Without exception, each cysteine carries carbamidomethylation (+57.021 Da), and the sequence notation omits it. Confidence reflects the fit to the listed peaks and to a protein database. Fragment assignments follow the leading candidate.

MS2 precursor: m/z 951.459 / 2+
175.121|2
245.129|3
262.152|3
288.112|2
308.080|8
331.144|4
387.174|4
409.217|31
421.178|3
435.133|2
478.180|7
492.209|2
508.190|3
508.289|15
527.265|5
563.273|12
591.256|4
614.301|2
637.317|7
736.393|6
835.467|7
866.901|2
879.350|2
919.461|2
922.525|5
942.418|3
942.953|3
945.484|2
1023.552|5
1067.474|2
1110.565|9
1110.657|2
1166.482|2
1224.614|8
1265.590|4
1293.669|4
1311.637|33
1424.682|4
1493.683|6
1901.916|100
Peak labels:
- 175.121: y1+ +R
- 262.152: y2+ +S
- 409.217: y3+ +F
- 508.289: y4+ +V
- 736.393: y6+ +VE
- 835.467: y7+ +V
- 1023.552: y9+ +TS
- 1110.565: y10+ +S
- 1224.614: y11+ +N
- 1311.637: y12+ +S
- 331.144: b3+ +AVC
- 478.180: b4+ +M[Oxidation]
- 591.256: b5+ +I
- 1265.590: b12+
- 1493.683: b14+ +EV
- 245.129: y2-NH3+
- 1293.669: y12-H2O+
- 527.265: b5-CH4SO+
- 614.301: b6-CH4SO+
- 919.461: p-CH4SO++
- 942.953: p-NH3++
- 1901.916: p+
- 508.190: int. CM[Oxidation]IS
Top hit: AVCM[Oxidation]ISNSTSVVEVFSR - 99%
Modified residues: oxidation on M4 | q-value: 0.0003 | Order not shown by the fragments: A1-C3, T9-S10

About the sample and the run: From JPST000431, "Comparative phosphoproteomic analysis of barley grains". Proteolysis was carried out with trypsin. Data acquired on TripleTOF 5600.